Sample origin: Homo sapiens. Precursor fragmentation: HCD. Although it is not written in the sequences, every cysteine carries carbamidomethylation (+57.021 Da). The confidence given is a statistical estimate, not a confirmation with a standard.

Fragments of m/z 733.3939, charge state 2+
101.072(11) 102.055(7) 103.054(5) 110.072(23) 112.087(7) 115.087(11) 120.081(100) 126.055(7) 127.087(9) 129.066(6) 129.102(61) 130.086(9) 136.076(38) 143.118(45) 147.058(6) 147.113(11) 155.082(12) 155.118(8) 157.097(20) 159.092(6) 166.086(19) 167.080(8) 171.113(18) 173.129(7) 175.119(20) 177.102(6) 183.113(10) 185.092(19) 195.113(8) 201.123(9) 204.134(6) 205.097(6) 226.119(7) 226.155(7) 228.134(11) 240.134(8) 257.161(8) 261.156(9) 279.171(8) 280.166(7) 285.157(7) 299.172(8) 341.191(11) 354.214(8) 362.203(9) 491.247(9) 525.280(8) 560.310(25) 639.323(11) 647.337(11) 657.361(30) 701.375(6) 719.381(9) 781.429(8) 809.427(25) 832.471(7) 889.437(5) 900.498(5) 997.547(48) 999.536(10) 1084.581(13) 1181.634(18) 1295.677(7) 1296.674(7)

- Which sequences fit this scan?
  GLGGPSPSRPPPSLF
Est. probability: 99%

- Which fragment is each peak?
  112.087 imm(R-NH3), 120.081 imm(F), 127.087 internal GP-CO, 143.118 a2, 155.082 internal GP, 157.097 internal PS-CO, 166.086 y1, 167.080 internal PS-H2O, 171.113 b2, 173.129 internal SL-CO, 183.113 internal SL-H2O, 185.092 internal PS, 195.113 internal PP, 201.123 internal SL, 228.134 b3, 257.161 a4, 279.171 y2, 285.157 b4, 341.191 internal PSR, 525.280 internal PSPSR, 560.310 y5, 657.361 y6, 781.429 a9, 809.427 b9, 900.498 y8, 997.547 y9, 1084.581 y10, 1181.634 y11, 1295.677 y13, 1296.674 y13 isotope

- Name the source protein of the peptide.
  A-kinase anchor protein 8 (AKAP8, O43823), residues 234 to 248.